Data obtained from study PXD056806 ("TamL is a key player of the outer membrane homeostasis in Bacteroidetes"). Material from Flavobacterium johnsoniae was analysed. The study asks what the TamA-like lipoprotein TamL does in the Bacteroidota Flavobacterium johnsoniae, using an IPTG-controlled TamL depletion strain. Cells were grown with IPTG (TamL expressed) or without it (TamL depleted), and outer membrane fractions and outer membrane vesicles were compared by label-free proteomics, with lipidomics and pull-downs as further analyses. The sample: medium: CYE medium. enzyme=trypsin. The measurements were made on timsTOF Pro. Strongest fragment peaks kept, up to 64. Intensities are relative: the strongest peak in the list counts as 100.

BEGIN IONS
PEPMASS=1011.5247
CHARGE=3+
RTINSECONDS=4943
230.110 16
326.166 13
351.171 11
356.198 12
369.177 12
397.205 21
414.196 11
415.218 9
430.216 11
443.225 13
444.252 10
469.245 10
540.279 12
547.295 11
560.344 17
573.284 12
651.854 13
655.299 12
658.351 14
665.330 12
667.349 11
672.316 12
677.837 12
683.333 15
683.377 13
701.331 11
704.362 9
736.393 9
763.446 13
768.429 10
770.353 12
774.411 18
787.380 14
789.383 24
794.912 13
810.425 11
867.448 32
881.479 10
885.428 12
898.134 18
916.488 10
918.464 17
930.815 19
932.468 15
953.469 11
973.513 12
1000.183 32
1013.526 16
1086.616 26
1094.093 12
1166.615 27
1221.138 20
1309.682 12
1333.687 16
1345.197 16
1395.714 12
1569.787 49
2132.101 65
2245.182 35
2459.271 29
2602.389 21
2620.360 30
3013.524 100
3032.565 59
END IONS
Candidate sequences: no peptide assigned
Neutral mass: 3031.552 Da